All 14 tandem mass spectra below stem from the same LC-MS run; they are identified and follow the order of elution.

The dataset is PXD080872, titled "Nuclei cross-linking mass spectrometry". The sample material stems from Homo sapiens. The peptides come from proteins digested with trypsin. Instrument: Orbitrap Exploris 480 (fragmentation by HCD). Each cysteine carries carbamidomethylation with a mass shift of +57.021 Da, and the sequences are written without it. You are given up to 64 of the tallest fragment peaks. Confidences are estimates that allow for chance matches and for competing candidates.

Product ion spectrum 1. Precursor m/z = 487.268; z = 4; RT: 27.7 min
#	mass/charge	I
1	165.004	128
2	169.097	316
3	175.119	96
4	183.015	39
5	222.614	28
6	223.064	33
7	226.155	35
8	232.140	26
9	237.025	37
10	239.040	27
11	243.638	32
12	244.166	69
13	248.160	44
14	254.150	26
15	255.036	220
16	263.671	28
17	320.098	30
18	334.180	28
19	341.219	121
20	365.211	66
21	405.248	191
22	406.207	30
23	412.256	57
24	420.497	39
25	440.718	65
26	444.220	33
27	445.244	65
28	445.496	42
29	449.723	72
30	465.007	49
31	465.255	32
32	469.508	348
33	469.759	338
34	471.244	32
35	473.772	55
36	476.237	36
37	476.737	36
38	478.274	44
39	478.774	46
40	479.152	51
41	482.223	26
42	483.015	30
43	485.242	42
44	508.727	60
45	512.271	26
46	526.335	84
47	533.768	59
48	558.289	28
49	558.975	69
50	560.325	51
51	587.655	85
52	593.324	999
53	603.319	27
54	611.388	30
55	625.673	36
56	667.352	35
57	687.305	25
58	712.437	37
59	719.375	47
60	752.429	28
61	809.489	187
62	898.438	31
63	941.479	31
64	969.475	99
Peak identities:
* 244.17 = y2 +PK
* 341.22 = y3 +P
* 412.26 = y4 +A
* 611.39 = y6 +AK
* 712.44 = y7 +T
* 809.49 = y8 +P
* 405.25 = y8^2+
* 593.32 = y18^3+
* 445.24 = y18^4+
* 625.67 = y19^3+ +P
* 469.51 = y19^4+
* 169.10 = b2 +AP
* 533.77 = b11^2+
* 512.27 = b16^3+
* 226.16 = y2-18
* 483.02 = p-17^4+
* 667.35 = int PSRTPQ
* 445.50 = y18^4+ M+1
* 469.76 = y19^4+ M+1
Putative peptide: APPSRTPQSGSAPTAKAPPK
Confidence: near certain, 99%
Share of listed intensity explained: 57% | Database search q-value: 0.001 | Order not shown by the fragments: P3-S11, A15-K16, P19-K20

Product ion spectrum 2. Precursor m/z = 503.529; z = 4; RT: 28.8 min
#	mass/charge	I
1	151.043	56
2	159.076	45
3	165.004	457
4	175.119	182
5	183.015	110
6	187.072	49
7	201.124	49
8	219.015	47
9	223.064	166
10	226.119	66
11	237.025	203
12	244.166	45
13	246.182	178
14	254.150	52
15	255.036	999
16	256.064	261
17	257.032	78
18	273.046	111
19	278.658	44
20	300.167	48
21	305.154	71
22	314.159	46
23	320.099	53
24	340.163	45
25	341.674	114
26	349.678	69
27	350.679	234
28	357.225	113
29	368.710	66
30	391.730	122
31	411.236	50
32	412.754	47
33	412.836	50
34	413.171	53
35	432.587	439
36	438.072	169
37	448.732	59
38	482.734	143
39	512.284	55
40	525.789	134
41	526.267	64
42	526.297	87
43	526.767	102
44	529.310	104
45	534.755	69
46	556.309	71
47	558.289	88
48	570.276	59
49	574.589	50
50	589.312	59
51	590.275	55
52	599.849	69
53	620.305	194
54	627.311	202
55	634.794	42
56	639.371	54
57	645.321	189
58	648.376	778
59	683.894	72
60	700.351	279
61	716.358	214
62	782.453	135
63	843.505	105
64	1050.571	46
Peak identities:
* 246.18 = y2 +VK
* 843.51 = y7
* 599.85 = y10^2+ +QNI
* 648.38 = y11^2+ +P
* 432.59 = y11^3+
* 683.89 = y12^2+ +A
* 558.29 = b6
* 645.32 = b7 +S
* 716.36 = b8 +A
* 589.31 = b17^3+
* 639.37 = y11-18^2+
* 627.31 = b7-18
* 314.16 = b7-18^2+
* 349.68 = b8-18^2+
* 340.16 = int PQN
Putative peptide: KPASSSSAPQNIPKRTDVK
Confidence: very likely, 90%
Share of listed intensity explained: 30% | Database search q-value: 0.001 | Order not shown by the fragments: K1-S6, Q10-I12, P13-D17, V18-K19

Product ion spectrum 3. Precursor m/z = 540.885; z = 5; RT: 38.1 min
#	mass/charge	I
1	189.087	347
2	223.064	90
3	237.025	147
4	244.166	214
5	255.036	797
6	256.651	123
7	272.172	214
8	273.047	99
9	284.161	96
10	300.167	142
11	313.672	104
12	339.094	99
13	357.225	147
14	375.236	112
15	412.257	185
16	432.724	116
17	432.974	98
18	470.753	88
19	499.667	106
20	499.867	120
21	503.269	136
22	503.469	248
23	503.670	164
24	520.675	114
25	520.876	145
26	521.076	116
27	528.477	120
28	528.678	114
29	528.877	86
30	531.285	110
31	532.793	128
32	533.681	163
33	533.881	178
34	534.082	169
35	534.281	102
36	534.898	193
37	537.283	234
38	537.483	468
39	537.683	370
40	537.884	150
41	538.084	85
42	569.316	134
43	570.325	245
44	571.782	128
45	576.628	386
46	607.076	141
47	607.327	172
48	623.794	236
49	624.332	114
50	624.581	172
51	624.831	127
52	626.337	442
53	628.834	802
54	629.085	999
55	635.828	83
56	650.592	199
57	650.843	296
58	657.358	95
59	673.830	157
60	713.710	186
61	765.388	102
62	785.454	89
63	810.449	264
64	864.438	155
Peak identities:
* 375.24 = y3 +SIR
* 256.65 = y4^2+ +H
* 569.32 = y5 +G
* 626.34 = y6 +G
* 313.67 = y6^2+
* 470.75 = y9^2+ +SNL
* 571.78 = y11^2+ +SD
* 635.83 = y12^2+ +K
* 765.39 = y15^2+ +SAT
* 864.44 = y17^2+ +PT
* 576.63 = y17^3+
* 713.71 = y21^3+
* 503.27 = y25^5+
* 520.68 = y26^5+ +S
* 189.09 = b2 +TS
* 357.23 = y3-18
* 537.28 = p-18^5+
* 537.48 = p-17^5+
* 284.16 = int PSV
* 412.26 = int KPSV
* 503.47 = y25^5+ M+1
* 503.67 = y25^5+ M+2
* 520.88 = y26^5+ M+1
* 521.08 = y26^5+ M+2
* 537.68 = p-17^5+ M+1
* 537.88 = p-17^5+ M+2
* 538.08 = p-17^5+ M+3
Putative peptide: TSSGTKPSVKPTSATKSDSNLGGHSIR
Confidence: very likely, 90%
Share of listed intensity explained: 40% | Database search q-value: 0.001 | Order not shown by the fragments: S3-K6, P7-K10, P11-T12, S13-T15, S17-D18, S19-L21, S25-R27

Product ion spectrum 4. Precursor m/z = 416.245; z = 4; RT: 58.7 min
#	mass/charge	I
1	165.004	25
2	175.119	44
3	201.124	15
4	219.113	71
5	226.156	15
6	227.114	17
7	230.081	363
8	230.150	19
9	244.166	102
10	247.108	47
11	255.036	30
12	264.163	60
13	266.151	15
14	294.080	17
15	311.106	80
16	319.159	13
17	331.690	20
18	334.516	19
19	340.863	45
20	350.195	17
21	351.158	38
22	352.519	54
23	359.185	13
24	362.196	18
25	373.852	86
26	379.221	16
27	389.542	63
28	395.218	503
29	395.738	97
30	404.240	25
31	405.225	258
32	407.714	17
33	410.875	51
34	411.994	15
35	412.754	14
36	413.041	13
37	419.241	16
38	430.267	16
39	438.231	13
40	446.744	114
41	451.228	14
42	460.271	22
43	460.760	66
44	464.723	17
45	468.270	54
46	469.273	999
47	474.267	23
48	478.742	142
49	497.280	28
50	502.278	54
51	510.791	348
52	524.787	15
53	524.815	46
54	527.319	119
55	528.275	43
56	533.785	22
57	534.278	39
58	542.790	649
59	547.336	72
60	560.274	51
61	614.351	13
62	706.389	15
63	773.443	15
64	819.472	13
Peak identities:
* 244.17 = y2 +PK
* 430.27 = y4 +SV
* 527.32 = y5 +P
* 264.16 = y5^2+
* 614.35 = y6 +S
* 230.15 = b2 +KT
* 404.24 = b8^2+
* 468.27 = b9^2+ +Q
* 524.82 = b10^2+ +L
* 379.22 = b11^3+ +S
* 226.16 = y2-18
Putative peptide: KTPSKPPAQLSPSVPK
Confidence: very likely, 90%
Share of listed intensity explained: 9% | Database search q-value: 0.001 | Order not shown by the fragments: K1-T2, P3-A8, S13-V14, P15-K16

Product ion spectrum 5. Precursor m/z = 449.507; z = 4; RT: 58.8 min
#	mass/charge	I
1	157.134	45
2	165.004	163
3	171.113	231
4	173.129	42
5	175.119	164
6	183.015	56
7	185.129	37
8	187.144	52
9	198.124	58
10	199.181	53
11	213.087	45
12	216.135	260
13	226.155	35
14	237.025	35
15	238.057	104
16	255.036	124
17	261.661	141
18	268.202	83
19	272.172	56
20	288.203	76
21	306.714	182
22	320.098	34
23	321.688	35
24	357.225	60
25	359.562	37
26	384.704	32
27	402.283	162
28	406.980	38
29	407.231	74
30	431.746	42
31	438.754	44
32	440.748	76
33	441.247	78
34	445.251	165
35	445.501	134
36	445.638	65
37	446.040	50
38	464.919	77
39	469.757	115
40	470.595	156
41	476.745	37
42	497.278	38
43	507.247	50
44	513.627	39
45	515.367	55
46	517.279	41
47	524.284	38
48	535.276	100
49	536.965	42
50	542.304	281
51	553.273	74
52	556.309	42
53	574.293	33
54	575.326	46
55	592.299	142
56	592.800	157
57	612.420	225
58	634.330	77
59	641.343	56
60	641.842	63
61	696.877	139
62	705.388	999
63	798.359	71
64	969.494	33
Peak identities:
* 402.28 = y3 +RVK
* 515.37 = y4 +I
* 612.42 = y5 +P
* 306.71 = y5^2+
* 705.39 = y12^2+
* 470.60 = y12^3+
* 542.30 = y14^3+ +SK
* 406.98 = y14^4+
* 575.33 = y15^3+ +V
* 431.75 = y15^4+
* 171.11 = b2 +AV
* 469.76 = b9^2+
* 535.28 = b10^2+ +M
* 592.30 = b11^2+ +N
* 517.28 = b14^3+ +PIR
* 696.88 = y12-17^2+
* 445.25 = p-17^4+
* 198.12 = int SK-18
* 213.09 = int PD
* 216.14 = int SK
* 226.16 = int KP
* 553.27 = int PSRPD
* 407.23 = y14^4+ M+1
* 445.50 = p-17^4+ M+1
* 592.80 = b11^2+ M+1
Putative peptide: AVSKPSRPDMNPIRVK
Confidence: near certain, 99%
Share of listed intensity explained: 62% | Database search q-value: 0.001 | Order not shown by the fragments: S3-K4, P5-D9, V15-K16

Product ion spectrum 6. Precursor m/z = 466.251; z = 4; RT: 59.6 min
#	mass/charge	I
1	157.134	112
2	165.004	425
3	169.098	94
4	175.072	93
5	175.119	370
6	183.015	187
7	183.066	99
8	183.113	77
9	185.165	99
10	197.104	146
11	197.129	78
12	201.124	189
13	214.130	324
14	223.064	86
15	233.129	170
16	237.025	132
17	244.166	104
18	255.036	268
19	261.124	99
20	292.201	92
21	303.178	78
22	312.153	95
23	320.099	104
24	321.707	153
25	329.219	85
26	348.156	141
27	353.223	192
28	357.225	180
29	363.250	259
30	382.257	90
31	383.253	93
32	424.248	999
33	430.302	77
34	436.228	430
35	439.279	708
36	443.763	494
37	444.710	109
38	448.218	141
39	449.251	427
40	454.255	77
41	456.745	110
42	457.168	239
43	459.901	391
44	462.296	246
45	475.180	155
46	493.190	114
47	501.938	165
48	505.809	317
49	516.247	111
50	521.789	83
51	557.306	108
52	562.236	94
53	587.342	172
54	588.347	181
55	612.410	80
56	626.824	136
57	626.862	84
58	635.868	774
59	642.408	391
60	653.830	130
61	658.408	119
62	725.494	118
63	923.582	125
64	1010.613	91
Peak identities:
* 642.41 = y5
* 321.71 = y5^2+
* 923.58 = y8 +PAI
* 462.30 = y8^2+
* 1010.61 = y9 +S
* 505.81 = y9^2+
* 587.34 = y10^2+ +Y
* 635.87 = y11^2+ +P
* 424.25 = y11^3+
* 175.07 = b2 +SS
* 493.19 = b6
* 626.86 = y11-18^2+
* 475.18 = b6-18
* 348.16 = int PYS
* 516.25 = int PYSPA
Putative peptide: SSSSSGVPYSPAIPNKRK
Confidence: very likely, 90%
Share of listed intensity explained: 31% | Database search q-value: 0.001 | Order not shown by the fragments: S3-G6, P11-I13, P14-K18

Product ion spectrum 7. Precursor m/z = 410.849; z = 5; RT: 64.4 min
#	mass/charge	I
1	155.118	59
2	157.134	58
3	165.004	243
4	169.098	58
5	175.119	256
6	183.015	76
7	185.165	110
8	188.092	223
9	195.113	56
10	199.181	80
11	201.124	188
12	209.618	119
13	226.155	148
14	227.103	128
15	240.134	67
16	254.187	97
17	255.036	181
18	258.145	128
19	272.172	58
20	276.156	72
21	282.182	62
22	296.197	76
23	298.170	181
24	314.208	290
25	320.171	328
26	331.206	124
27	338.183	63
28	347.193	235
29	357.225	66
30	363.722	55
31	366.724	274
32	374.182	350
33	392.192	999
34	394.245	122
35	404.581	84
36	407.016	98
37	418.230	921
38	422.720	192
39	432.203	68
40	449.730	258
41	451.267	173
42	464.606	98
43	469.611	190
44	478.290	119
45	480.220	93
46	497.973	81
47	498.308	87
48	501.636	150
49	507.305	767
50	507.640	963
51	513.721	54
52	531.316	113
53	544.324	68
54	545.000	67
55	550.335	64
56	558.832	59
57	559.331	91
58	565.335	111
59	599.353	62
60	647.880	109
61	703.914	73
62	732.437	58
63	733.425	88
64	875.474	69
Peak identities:
* 276.16 = y2 +EK
* 347.19 = y3 +A
* 418.23 = y4 +A
* 209.62 = y4^2+
* 531.32 = y5 +I
* 544.32 = y16^3+
* 226.16 = b2 +KP
* 394.25 = b8^2+
* 478.29 = b10^2+ +PA
* 703.91 = b14^2+
* 469.61 = b14^3+
* 507.31 = b15^3+ +L
* 545.00 = b16^3+ +I
* 258.15 = y2-18
* 240.13 = int APA
* 565.34 = int PKPEL
* 507.64 = b15^3+ M+1
Putative peptide: KPPPPAKAPAPKPELIAAEK
Confidence: very likely, 90%
Share of listed intensity explained: 39% | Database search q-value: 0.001 | Order not shown by the fragments: K1-P2, P5-A8, P9-A10, P11-E14, E19-K20

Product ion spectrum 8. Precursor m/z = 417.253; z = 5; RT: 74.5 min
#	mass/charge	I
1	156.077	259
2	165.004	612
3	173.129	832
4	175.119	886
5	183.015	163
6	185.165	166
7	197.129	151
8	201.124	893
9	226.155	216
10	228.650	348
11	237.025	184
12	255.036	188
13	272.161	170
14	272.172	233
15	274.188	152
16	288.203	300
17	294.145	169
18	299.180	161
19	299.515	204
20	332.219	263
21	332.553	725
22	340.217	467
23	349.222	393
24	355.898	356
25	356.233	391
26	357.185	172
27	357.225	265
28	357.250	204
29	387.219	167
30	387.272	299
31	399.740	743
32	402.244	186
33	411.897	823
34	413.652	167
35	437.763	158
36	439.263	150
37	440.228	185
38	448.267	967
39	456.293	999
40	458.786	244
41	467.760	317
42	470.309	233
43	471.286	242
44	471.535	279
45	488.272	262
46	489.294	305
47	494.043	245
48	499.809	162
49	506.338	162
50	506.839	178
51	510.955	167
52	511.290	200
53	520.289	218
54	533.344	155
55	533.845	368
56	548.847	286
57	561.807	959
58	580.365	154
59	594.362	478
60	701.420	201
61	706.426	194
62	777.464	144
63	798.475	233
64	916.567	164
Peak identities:
* 357.25 = y3 +PLK
* 701.42 = y6 +SKE
* 798.48 = y7 +P
* 399.74 = y7^2+
* 448.27 = y8^2+ +P
* 299.18 = y8^3+
* 201.12 = b2 +SL
* 272.16 = b3 +A
* 489.29 = b10^2+
* 594.36 = b12^2+ +PL
* 439.26 = y8-18^2+
* 173.13 = a2
* 413.65 = p-18^5+
Putative peptide: SLAPKKPPTGPLPPSKEPLK
Confidence: very likely, 90%
Share of listed intensity explained: 26% | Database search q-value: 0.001 | Order not shown by the fragments: S1-L2, P4-G10, P11-L12, S15-E17, P18-K20

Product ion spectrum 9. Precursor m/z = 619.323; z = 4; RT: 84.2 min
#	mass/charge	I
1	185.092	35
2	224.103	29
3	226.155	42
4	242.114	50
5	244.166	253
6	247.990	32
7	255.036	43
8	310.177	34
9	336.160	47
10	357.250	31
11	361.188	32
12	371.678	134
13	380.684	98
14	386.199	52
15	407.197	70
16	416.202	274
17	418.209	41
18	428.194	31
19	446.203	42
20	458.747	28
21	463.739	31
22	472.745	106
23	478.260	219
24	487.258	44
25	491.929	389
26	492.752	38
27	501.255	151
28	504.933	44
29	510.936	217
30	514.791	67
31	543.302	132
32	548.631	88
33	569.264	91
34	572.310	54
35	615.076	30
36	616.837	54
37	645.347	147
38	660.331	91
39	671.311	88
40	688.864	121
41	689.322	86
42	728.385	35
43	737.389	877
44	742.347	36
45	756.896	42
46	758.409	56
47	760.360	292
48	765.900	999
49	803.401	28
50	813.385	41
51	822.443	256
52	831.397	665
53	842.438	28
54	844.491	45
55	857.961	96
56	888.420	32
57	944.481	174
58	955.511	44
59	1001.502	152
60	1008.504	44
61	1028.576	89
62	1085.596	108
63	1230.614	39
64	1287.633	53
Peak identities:
* 244.17 = y2 +PK
* 357.25 = y3 +L
* 844.49 = y9
* 1028.58 = y11 +PS
* 514.79 = y11^2+
* 1085.60 = y12 +G
* 543.30 = y12^2+
* 616.84 = y13^2+ +F
* 645.35 = y14^2+ +G
* 688.86 = y15^2+ +S
* 737.39 = y16^2+ +P
* 491.93 = y16^3+
* 765.90 = y17^2+ +G
* 510.94 = y17^3+
* 822.44 = y18^2+ +L
* 548.63 = y18^3+
* 857.96 = y19^2+ +A
* 572.31 = y19^3+
* 689.32 = b9
* 760.36 = b10 +A
* 380.68 = b10^2+
* 831.40 = b11 +A
* 416.20 = b11^2+
* 944.48 = b12 +L
* 472.75 = b12^2+
* 1001.50 = b13 +G
* 501.26 = b13^2+
* 226.16 = y2-18
* 728.39 = y16-18^2+
* 756.90 = y17-18^2+
* 671.31 = b9-18
* 336.16 = b9-18^2+
* 742.35 = b10-18
* 371.68 = b10-18^2+
* 813.39 = b11-18
* 407.20 = b11-18^2+
* 463.74 = b12-18^2+
* 803.40 = a11
* 185.09 = int PS
* 224.10 = int GPS-18
* 242.11 = int GPS
* 446.20 = int PSGFG
Putative peptide: KASGSGGGSAALGPSGFGPSGGSGTKLPK
Confidence: very likely, 90%
Share of listed intensity explained: 86% | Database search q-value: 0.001 | Order not shown by the fragments: K1-S9, P19-S20, G21-K26, P28-K29

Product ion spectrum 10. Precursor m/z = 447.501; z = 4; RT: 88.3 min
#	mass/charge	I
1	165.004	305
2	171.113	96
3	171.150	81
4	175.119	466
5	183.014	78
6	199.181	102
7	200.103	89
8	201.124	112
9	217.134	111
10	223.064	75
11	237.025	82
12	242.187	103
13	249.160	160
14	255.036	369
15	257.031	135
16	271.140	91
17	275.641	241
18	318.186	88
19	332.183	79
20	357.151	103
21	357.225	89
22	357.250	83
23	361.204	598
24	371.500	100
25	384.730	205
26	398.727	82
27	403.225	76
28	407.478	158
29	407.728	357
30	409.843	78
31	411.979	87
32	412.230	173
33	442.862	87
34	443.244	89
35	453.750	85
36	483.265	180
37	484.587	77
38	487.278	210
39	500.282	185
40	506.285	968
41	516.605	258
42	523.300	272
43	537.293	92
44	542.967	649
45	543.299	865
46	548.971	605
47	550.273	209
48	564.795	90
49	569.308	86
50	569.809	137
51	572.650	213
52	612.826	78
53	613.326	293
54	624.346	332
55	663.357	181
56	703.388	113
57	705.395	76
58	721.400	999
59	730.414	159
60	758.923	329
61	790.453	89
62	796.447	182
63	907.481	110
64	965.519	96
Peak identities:
* 175.12 = y1 +R
* 523.30 = y4 +GYK
* 624.35 = y5 +T
* 721.40 = y6 +P
* 361.20 = y6^2+
* 965.52 = y8 +PF
* 483.27 = y8^2+
* 730.41 = y12^2+
* 487.28 = y12^3+
* 758.92 = y13^2+ +G
* 506.29 = y13^3+
* 548.97 = y14^3+ +Q
* 411.98 = y14^4+
* 572.65 = y15^3+ +A
* 271.14 = b3 +AAQ
* 703.39 = y6-18
* 443.24 = p-17^4+
* 200.10 = int AQ
Putative peptide: AAQGPQRLPFPTGYKR
Confidence: near certain, 99%
Share of listed intensity explained: 44% | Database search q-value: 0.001 | Order not shown by the fragments: P5-L8, P9-F10, G13-K15

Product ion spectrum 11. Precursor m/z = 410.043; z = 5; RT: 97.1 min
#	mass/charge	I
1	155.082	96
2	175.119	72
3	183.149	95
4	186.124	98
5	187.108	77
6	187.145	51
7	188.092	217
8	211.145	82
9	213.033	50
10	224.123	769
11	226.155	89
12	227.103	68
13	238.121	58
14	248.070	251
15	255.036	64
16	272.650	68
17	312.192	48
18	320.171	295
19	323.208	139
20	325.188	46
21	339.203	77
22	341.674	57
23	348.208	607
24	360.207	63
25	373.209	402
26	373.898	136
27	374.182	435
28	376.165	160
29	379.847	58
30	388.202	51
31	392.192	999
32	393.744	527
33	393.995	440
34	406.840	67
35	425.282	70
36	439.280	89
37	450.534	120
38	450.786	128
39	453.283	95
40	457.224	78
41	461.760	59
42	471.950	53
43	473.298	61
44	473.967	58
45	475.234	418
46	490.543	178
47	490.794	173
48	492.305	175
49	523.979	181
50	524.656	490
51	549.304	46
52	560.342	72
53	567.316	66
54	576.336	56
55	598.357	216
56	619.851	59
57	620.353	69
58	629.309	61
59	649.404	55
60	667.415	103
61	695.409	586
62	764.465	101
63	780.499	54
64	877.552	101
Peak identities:
* 373.21 = y3 +PEK
* 187.11 = y3^2+
* 598.36 = y5 +PK
* 695.41 = y6 +P
* 348.21 = y6^2+
* 560.34 = y10^2+
* 373.90 = y10^3+
* 473.30 = y13^3+ +LGK
* 492.31 = y14^3+ +G
* 524.66 = y15^3+ +P
* 248.07 = b2 +SC
* 376.17 = b3 +K
* 475.23 = b4 +V
* 238.12 = b4^2+
* 629.31 = b6 +PG
* 619.85 = b12^2+
* 339.20 = y6-18^2+
* 457.22 = b4-18
* 312.19 = int PLT
* 323.21 = int PPK
* 325.19 = int PGLG
* 388.20 = int CKV
* 453.28 = int PGLGK
* 549.30 = int PPKPE
* 620.35 = b12^2+ M+1
Putative peptide: SCKVPGLGKPLTLPPKPEK
Confidence: near certain, 99%
Share of listed intensity explained: 41% | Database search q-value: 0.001 | Order not shown by the fragments: S1-C2, L7-K9, P10-T12, P15-K16, P17-K19

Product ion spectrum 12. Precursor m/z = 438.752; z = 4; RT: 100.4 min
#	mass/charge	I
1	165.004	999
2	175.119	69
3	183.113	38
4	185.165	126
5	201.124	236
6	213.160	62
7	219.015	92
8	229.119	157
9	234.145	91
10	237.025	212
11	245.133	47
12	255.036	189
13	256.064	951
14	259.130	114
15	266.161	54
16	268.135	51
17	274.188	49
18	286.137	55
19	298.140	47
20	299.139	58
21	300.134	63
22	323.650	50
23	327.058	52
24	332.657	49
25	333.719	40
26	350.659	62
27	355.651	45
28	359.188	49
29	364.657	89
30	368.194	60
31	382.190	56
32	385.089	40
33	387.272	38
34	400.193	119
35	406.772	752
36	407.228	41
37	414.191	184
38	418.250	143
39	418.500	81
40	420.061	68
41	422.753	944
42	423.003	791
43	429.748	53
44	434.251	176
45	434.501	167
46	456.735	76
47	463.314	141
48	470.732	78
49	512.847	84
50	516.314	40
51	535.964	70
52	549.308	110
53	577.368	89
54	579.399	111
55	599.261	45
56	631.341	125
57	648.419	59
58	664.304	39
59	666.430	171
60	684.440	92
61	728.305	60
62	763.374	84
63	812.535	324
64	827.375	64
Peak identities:
* 234.15 = y2 +SK
* 812.54 = y7
* 406.77 = y7^2+
* 463.31 = y8^2+ +I
* 512.85 = y9^2+ +V
* 577.37 = y10^2+ +E
* 266.16 = b2 +HK
* 599.26 = b5 +M[Oxidation]GE
* 300.13 = b5^2+
* 728.31 = b6 +E
* 364.66 = b6^2+
* 827.38 = b7 +V
* 414.19 = b7^2+
* 470.73 = b8^2+ +I
* 535.96 = b14^3+
* 664.30 = b6-64
* 355.65 = b6-18^2+
* 763.37 = b7-64
* 422.75 = p-64^4+
* 434.25 = p-18^4+
* 579.40 = int PLRVL
* 666.43 = int PLRVLS
* 423.00 = p-64^4+ M+1
* 434.50 = p-18^4+ M+1
Putative peptide: HKM[Oxidation]GEEVIPLRVLSK
Confidence: near certain, 99%
Share of listed intensity explained: 48% | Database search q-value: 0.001 | Order not shown by the fragments: H1-K2, M3-E5, P9-L13

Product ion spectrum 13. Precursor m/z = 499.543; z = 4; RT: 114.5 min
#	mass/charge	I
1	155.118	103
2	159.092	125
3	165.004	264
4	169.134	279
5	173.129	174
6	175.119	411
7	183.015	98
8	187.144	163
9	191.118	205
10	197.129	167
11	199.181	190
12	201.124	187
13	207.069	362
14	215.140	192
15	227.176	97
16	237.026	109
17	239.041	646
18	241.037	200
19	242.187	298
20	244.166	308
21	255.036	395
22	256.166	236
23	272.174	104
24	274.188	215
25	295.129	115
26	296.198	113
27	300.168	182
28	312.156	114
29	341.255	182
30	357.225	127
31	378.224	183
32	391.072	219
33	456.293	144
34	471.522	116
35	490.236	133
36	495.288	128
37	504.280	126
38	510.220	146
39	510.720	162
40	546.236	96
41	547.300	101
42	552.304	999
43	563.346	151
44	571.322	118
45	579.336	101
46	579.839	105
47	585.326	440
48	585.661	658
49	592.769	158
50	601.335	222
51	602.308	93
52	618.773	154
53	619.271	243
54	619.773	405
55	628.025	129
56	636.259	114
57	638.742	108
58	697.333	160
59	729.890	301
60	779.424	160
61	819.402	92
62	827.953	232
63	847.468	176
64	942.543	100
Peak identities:
* 244.17 = y2 +PK
* 504.28 = y4 +PY
* 601.34 = y5 +P
* 942.54 = y8 +VNK
* 579.34 = y10^2+ +SK
* 729.89 = y12^2+ +DW
* 779.42 = y13^2+ +V
* 827.95 = y14^2+ +P
* 552.30 = y14^3+
* 585.33 = y15^3+ +V
* 628.03 = y16^3+ +K
* 242.19 = b2 +IK
* 341.26 = b3 +V
* 495.29 = p-17^4+
* 296.20 = int VPV
* 312.16 = int PVD
* 159.09 = imm(W)
* 579.84 = y10^2+ M+1
* 585.66 = y15^3+ M+1
Putative peptide: IKVPVDWSKVNKPPYPK
Confidence: near certain, 99%
Share of listed intensity explained: 36% | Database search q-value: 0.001 | Order not shown by the fragments: D6-W7, S8-K9, V10-K12, P14-Y15, P16-K17

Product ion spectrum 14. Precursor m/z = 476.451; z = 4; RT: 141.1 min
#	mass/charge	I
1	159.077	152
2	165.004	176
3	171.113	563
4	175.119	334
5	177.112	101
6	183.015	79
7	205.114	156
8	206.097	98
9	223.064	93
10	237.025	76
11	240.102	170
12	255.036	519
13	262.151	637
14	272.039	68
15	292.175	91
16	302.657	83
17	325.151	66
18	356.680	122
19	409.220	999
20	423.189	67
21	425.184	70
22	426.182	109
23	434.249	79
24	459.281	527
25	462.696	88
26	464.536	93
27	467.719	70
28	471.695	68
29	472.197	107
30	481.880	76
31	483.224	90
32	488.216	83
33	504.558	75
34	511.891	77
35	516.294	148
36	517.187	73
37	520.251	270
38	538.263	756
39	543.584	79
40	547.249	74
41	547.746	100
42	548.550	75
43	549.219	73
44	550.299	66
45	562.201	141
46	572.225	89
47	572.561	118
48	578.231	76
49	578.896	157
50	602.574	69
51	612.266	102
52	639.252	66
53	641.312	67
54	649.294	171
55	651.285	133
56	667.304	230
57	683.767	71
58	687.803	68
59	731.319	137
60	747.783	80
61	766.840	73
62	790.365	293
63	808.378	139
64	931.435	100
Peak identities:
* 175.12 = y1 +R
* 262.15 = y2 +S
* 409.22 = y3 +F
* 205.11 = y3^2+
* 538.26 = y4 +E
* 520.25 = y4-18
* 649.29 = y11-18^2+
* 472.20 = p-17^4+
Putative peptide: CPGGDTCVCSTVAEFSR
Confidence: very likely, 90%
Share of listed intensity explained: 33% | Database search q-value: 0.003 | Order not shown by the fragments: C1-A13